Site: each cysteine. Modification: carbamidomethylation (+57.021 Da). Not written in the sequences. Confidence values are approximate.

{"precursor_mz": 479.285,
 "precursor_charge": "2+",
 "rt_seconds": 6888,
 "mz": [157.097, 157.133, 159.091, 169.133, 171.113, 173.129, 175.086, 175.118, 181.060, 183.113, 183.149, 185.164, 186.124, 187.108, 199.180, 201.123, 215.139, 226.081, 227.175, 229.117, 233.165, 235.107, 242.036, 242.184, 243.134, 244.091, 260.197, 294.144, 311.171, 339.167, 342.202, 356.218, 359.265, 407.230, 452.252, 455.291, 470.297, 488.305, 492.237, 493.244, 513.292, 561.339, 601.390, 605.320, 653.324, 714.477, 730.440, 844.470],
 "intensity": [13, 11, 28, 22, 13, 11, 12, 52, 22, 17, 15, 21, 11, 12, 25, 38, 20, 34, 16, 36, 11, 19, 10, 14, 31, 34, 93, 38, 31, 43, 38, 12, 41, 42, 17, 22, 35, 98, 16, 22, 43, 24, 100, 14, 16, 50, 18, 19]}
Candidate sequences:
- ENLLEVLK - 0.99
Molecular formula: C43H76N10O14
Matched intensity: 44%
Bond coverage: 5 of 7
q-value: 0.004
Taxon: Aquifex aeolicus
Order not shown by the fragments: E1-N2, L7-K8
Annotated peaks:
b2-H2O 226.08
y2-H2O 242.18
b2 244.09
y2 260.20
b3-H2O 339.17
int. LEV 342.20
int. LLE 356.22
y3 359.27
b4-H2O 452.25
y4-H2O 470.30
y4 488.31
y5 601.39
y6 714.48

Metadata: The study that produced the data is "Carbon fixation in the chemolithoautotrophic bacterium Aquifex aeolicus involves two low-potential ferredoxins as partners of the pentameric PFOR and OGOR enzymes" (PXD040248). The sample is from Aquifex aeolicus. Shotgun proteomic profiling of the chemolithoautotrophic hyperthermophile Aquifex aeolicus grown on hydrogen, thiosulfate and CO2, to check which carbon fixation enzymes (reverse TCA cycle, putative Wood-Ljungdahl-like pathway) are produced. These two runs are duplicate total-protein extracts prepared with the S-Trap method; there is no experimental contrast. Sample details: strain: VF5; material: cells; medium: SME mineral medium with thiosulfate under H2/CO2; time: late exponential phase; extract: total protein extract (5% SDS), S-Trap digestion. Protease for the digest: trypsin. Measured on Q Exactive (HCD).